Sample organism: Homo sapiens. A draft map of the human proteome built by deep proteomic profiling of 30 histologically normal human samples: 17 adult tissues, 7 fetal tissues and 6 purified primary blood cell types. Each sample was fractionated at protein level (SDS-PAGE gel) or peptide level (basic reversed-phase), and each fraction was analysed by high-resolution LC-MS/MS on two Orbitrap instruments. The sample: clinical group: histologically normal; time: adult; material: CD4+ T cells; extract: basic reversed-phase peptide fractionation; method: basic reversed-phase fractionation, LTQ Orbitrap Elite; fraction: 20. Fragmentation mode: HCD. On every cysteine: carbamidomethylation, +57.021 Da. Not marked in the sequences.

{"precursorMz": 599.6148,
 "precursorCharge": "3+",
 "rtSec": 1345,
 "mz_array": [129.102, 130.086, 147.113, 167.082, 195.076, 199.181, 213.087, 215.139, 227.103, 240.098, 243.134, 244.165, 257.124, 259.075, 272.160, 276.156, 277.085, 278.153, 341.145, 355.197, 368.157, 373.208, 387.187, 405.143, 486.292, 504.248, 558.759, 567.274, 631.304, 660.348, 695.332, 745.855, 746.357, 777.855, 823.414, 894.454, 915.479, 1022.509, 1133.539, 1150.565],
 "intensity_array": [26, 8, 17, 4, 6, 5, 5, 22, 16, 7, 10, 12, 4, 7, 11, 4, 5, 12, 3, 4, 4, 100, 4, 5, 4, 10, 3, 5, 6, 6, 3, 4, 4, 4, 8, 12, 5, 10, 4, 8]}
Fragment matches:
- 147.113: y1
- 278.153: y2
- 504.248: y4
- 660.348: y5
- 823.414: y6
- 894.454: y7
- 1022.509: y8
- 1150.565: y9
- 777.855: y12^2
- 243.134: b2
- 129.102: y1-H2O
- 130.086: y1-NH3
- 1133.539: y9-NH3
- 567.274: y9-NH3^2
- 631.304: y10-NH3^2
- 695.332: y11-H2O^2
- 745.855: y12-CH4SO^2
- 215.139: a2
- 405.143: internal M(+15.99)EQ
- 746.357: y12-CH4SO^2 isotope
Assignment: LEM(+15.99)EQQQAYRPEMK
Match confidence: 0.99
Alternatives: none close
Precursor error: -0.4 ppm | Protein: Heterogeneous nuclear ribonucleoprotein U-like protein 1 (HNRNPUL1, Q9BUJ2) | Location: 129-142 | Precursor neutral mass: 1795.823 Da